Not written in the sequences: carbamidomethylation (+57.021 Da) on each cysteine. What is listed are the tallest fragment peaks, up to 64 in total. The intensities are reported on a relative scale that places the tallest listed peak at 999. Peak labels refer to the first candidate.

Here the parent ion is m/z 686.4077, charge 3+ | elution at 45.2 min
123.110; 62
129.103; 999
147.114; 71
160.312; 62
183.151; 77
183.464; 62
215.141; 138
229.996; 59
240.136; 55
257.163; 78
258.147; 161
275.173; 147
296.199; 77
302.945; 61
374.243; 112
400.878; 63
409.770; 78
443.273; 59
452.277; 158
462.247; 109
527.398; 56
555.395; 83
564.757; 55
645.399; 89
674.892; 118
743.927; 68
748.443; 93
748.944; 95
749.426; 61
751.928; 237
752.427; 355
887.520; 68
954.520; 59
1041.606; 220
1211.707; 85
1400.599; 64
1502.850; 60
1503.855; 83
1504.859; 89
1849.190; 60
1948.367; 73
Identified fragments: [(129.103, "y1-H2O+"), (752.427, "y15++ iso1"), (751.928, "y15++"), (1041.606, "y10+"), (258.147, "y2-NH3+"), (452.277, "b9++"), (275.173, "y2+"), (674.892, "y13++"), (374.243, "y3+"), (462.247, "internal-PGHGI"), (748.944, "b15-NH3++"), (748.443, "b15-H2O++"), (1504.859, "y15+ iso2"), (645.399, "y6+"), (1211.707, "y12+"), (1503.855, "y15+ iso1"), (555.395, "b5+"), (257.163, "y2-H2O+"), (147.114, "y1+"), (887.520, "y8+"), (1502.850, "y15+"), (443.273, "b9-H2O++"), (527.398, "a5+")]
Best match: KVTLIPGHGIGPEITVAVQK
Certainty: 99%
Alternative assignments: none in contention
Explained intensity: 75% | Cleavages seen: 10 of 19 | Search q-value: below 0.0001 | Protein match: Isocitrate dehydrogenase [NAD] subunit, mitochondrial (LOC113493780, A0A7E5VHB9) | Location: 60-79 | Order taken from the database: K1-I5, P6-G7, G11-P12, E13-I14, T15-A17

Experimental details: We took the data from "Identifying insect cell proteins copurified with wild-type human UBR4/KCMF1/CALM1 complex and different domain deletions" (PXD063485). The sample was obtained from Trichoplusia ni. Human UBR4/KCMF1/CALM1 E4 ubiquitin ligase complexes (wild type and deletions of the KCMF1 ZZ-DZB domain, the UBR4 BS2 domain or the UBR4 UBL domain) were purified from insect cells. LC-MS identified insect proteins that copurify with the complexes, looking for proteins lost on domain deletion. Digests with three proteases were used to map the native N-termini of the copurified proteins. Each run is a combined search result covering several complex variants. The sample: strain: High Five cells; material: purified recombinant human UBR4/KCMF1/CALM1 complex with copurified insect proteins; extract: HisTrap affinity and size-exclusion purification. Cleaved with trypsin. Run on Orbitrap Exploris 480, fragmented with HCD.